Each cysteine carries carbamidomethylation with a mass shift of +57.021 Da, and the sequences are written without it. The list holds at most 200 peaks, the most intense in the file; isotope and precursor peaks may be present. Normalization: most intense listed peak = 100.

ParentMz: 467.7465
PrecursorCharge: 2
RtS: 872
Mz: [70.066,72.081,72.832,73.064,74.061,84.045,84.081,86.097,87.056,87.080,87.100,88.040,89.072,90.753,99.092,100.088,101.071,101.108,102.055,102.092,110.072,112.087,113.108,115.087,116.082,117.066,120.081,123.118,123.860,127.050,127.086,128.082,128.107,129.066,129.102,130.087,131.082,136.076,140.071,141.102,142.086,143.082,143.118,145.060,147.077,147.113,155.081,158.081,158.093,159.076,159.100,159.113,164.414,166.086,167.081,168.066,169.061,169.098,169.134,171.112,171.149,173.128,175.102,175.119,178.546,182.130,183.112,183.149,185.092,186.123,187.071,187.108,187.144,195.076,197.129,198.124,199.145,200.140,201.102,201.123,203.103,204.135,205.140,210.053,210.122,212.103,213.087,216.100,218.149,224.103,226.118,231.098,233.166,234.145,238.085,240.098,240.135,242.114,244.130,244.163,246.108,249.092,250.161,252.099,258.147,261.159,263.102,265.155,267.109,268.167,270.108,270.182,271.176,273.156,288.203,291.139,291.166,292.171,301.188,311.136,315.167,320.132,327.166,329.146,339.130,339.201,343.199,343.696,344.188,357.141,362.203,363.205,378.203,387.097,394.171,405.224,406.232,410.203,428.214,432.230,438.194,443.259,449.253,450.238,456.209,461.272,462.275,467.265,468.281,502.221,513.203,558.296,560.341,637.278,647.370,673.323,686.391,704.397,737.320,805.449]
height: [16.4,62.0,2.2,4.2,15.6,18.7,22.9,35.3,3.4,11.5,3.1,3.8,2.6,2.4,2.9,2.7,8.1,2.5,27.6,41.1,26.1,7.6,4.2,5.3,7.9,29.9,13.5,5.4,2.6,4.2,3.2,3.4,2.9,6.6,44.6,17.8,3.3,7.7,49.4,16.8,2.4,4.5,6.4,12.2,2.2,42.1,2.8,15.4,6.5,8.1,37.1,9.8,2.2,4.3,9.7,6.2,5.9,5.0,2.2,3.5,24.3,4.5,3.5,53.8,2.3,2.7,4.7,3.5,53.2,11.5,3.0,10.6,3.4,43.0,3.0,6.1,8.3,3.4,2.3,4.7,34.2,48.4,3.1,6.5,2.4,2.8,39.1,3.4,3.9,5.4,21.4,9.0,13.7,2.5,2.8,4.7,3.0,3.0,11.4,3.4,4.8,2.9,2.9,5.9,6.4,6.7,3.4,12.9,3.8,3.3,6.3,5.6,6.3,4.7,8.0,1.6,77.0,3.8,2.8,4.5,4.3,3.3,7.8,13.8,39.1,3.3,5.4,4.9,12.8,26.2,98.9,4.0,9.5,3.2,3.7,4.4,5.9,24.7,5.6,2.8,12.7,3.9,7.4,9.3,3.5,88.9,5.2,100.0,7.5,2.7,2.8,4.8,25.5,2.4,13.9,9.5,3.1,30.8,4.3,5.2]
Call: ETGSVVASGK (prob. 0.99)
Formula: C38H67N11O16
Monoisotopic mass: 933.4767 Da
Intensity explained: 44%
Organism: Caenorhabditis elegans
Observed mass: 933.478 Da
Residues whose order the peaks leave open: none
Matched peaks: 72.081 -> imm V, 74.061 -> imm T, 84.045 -> imm E-H2O, 84.081 -> imm K-NH3, 101.108 -> imm K, 102.055 -> a1, 129.102 -> y1-H2O, 130.087 -> y1-NH3, 147.113 -> y1, 186.123 -> y2-H2O, 187.108 -> y2-NH3, 203.103 -> a2, 204.135 -> y2, 205.140 -> y2 isotope, 213.087 -> b2-H2O, 216.100 -> int(ASG), 226.118 -> int(GSV-H2O), 231.098 -> b2, 240.135 -> int(VAS-H2O), 244.130 -> int(GSV), 246.108 -> int(TGS), 258.147 -> int(VAS), 270.108 -> b3-H2O, 270.182 -> int(VVA), 273.156 -> y3-H2O, 291.166 -> y3, 292.171 -> y3 isotope, 315.167 -> int(VASG), 343.199 -> int(GSVV), 343.696 -> y8-H2O++, 357.141 -> b4-H2O, 362.203 -> y4, 363.205 -> y4 isotope, 443.259 -> y5-H2O, 456.209 -> b5-H2O, 461.272 -> y5, 462.275 -> y5 isotope, 560.341 -> y6, 647.370 -> y7, 704.397 -> y8, 805.449 -> y9

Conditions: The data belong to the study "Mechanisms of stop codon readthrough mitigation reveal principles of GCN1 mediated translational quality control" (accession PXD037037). Organisms in this study: Caenorhabditis elegans and Homo sapiens. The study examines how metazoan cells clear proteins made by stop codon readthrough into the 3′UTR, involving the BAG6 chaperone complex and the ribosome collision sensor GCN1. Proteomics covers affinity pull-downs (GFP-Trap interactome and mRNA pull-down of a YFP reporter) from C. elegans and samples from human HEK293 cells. Peptides were produced with trypsin as the protease. The fragmentation method was HCD, and the measurements were made on Q Exactive HF.